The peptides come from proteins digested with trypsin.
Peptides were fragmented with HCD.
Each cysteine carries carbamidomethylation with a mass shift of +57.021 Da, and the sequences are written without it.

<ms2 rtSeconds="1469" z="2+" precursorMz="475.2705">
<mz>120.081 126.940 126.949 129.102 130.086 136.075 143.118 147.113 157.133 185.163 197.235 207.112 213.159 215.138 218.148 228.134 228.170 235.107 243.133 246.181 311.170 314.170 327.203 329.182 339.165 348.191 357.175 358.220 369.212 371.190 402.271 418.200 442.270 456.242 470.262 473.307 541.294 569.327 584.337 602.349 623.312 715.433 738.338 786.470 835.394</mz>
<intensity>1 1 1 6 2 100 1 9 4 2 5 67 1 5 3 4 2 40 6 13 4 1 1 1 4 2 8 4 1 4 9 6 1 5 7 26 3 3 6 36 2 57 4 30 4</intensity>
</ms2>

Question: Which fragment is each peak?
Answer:
147.11  y1 +K
246.18  y2 +V
402.27  y4 +GV
473.31  y5 +A
602.35  y6 +E
715.43  y7 +I
358.22  y7^2+
786.47  y8 +A
235.11  b2 +YA
348.19  b3 +I
129.10  y1-H2O
130.09  y1-NH3
228.17  y2-H2O
584.34  y6-H2O
207.11  a2
215.14  internal-IE-CO
228.13  internal-AGV
243.13  internal-IE
314.17  internal-AIE
327.20  internal-AGVV
357.18  internal-EAGV
371.19  internal-IEAG
136.08  imm(Y)

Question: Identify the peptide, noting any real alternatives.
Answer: YAIEAGVVK - 99%

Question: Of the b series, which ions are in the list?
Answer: b2 and b3.

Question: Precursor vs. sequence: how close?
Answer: m/z (calc) = 475.2713; error = -1.7 ppm.